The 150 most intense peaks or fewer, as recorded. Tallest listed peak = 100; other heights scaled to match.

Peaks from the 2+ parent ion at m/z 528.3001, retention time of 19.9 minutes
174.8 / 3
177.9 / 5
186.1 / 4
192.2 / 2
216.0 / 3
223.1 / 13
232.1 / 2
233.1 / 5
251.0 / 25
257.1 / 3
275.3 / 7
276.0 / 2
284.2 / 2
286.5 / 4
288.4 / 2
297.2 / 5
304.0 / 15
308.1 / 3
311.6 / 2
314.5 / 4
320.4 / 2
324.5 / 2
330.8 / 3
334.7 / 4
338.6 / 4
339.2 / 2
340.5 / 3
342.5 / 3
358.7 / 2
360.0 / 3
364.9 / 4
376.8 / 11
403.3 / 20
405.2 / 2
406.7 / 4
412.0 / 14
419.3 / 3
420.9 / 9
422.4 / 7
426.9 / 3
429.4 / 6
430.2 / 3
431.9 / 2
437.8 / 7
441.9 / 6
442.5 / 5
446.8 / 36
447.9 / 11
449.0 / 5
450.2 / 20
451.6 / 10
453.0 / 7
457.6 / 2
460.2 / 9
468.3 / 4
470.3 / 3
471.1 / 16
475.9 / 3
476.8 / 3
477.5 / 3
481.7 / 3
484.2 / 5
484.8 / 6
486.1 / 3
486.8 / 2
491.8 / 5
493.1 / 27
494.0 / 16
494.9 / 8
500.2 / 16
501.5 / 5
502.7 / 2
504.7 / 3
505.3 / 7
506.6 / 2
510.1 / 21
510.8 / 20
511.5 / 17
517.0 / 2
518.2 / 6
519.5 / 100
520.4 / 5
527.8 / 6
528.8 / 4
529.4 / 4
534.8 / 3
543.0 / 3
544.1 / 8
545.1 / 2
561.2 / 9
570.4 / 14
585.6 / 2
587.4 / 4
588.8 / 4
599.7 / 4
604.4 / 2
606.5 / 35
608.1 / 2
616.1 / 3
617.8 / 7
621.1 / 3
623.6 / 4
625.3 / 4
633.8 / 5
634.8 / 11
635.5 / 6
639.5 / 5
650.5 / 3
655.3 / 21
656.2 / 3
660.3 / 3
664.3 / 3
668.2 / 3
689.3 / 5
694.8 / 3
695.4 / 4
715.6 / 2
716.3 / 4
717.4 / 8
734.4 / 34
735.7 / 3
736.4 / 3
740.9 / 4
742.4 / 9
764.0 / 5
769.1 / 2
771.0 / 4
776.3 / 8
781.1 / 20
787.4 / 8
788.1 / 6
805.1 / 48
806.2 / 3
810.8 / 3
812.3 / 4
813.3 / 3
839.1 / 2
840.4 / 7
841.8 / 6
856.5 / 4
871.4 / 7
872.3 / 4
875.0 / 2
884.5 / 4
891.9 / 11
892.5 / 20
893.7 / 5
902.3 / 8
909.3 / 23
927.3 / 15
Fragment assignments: 223.1 -> a2 | 251.0 -> b2 | 304.0 -> b3-H2O | 403.3 -> y7++ | 446.8 -> y8++ | 450.2 -> b4 | 493.1 -> y4 | 519.5 -> prec-H2O++ | 606.5 -> y5 | 734.4 -> y6 | 805.1 -> y7 | 806.2 -> y7 13C | 892.5 -> y8 | 893.7 -> y8 13C | 909.3 -> b8
Peptide: YSAQLAFKK (0.99)
PTMs: none
Chemical formula: C50H78N12O13
Theoretical neutral mass: 1054.5811 Da
Precursor mass error: +4.3 ppm
Share of listed intensity explained: 37%
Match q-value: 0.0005
Protein: 23S rRNA m(5)U-1939 methyltransferase (C8U37_10689, A0A2T5IMB5)
Species: Trichococcus patagoniensis
Neutral mass: 1054.586 Da
Residues the ladder does not order: A6-K8

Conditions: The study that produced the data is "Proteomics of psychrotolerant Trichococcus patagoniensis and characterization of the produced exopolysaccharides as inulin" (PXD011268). In terms of species, the sample is from Trichococcus patagoniensis. Sample details: strain: DSM 18806T; material: cells; treatment: growth at 30 °C; extract: French press lysate, in-gel tryptic digest; fraction: gel slice b. For digestion, trypsin was used. Peptides were fragmented with CID and the spectra were recorded on LTQ Orbitrap. The fragment scans are low resolution (about ±0.5 m/z).